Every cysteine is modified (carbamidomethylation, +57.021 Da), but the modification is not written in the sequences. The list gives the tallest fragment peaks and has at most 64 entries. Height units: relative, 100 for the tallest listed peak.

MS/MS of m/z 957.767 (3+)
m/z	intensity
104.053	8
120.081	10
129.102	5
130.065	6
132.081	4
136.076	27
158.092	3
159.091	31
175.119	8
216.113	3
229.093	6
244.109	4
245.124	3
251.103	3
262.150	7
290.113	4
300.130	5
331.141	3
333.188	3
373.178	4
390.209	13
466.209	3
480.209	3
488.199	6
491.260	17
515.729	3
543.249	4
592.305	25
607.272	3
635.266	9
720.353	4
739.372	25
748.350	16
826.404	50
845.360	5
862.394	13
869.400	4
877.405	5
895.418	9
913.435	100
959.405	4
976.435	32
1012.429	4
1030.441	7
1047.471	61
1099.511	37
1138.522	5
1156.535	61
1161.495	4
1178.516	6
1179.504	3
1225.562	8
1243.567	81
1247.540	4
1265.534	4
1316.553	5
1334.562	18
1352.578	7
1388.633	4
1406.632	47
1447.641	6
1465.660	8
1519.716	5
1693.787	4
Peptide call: KEDDFLNNAMSSLYSGWSSFTTGASR - high, 99%
Bond coverage: 22 of 25 | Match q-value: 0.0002 | Measured neutral mass: 2870.279 Da | Residues the ladder does not order: K1-D4
Explained peaks: 913.44 y9, 1243.57 y12, 1156.54 y11, 1047.47 b9, 826.40 y8, 1406.63 y13, 1099.51 y10, 976.44 b8, 159.09 immonium W, 136.08 immonium Y, 592.31 y6, 739.37 y7, 1334.56 b12-H2O, 491.26 y5, 748.35 b6, 390.21 y4, 862.39 b7, 120.08 immonium F, 895.42 y9-H2O, 635.27 b5, 104.05 immonium M, 1465.66 b13, 1225.56 y12-H2O, 175.12 y1, 1030.44 b9-NH3, 1352.58 b12, 262.15 y2, 229.09 int(NN), 1178.52 b10, 488.20 b4, 1447.64 b13-H2O, 1138.52 y11-H2O, 845.36 b7-NH3, 1519.72 y14, 300.13 int(NNA), 720.35 a6, 1161.50 b10-NH3, 244.11 int(GW), 959.41 b8-NH3, 1247.54 b11-H2O, 1388.63 y13-H2O, 1265.53 b11, 1693.79 y16, 251.10 int(YS), 333.19 y3, 607.27 a5, 515.73 b9-NH3²⁺, 331.14 int(SGW), 158.09 y1-NH3, 480.21 b8-NH3²⁺, 216.11 int(GW-CO), 245.12 y2-NH3

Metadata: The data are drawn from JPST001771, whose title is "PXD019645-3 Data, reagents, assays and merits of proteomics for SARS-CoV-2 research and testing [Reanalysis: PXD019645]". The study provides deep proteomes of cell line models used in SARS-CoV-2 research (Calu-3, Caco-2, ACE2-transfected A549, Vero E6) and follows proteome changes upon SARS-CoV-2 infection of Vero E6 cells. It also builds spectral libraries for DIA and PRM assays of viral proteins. Sample details: material: cells. Protein digestion was performed with trypsin. Mass spectrometer: Orbitrap Fusion Lumos.